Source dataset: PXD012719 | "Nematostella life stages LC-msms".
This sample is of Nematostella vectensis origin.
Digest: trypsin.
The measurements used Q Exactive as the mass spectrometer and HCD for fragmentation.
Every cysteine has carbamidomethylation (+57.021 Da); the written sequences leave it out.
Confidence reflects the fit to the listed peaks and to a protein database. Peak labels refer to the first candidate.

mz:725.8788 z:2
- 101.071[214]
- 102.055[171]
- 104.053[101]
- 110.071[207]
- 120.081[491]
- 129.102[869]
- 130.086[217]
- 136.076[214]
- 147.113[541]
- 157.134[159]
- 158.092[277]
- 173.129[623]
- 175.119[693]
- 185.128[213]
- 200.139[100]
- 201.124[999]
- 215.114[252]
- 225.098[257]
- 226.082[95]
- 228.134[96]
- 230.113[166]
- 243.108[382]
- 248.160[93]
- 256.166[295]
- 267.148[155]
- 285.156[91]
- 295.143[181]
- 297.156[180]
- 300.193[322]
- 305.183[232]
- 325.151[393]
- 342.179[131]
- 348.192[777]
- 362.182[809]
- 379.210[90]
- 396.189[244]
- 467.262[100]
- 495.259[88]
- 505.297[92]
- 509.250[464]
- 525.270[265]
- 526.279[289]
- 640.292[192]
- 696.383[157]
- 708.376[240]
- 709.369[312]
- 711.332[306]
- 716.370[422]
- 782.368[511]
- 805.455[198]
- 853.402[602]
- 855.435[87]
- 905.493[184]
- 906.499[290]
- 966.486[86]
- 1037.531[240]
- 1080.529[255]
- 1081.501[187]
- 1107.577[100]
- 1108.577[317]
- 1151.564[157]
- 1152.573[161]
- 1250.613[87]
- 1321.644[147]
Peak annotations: 129.10 (y(1)-18), 130.09 (y(1)-17), 136.08 (immonium Y), 147.11 (y(1)), 173.13 (a(2)), 201.12 (b(2)), 248.16 (y(2)), 256.17 (int(LAA)), 285.16 (int(VAN)), 300.19 (b(3)), 467.26 (b(5)-18), 525.27 (y(4)), 640.29 (y(5)), 711.33 (y(6)), 782.37 (y(7)), 853.40 (y(8)), 966.49 (y(9)), 1080.53 (y(10)), 1151.56 (y(11)), 1152.57 (y(11) M+1)
Putative IDs:
1) SLVANLAAAN[+0.9840]NYTK 95%
PTMs: deamidation on N10
Monoisotopic mass: 1449.7464 Da
Protein: Adenosine kinase (NEMVEDRAFT_v1g163941, A7RXR7)
Protein positions: 141-154
Protein's organism: Nematostella vectensis
Order not fixed by the main ion series: S1-L2, N11-Y12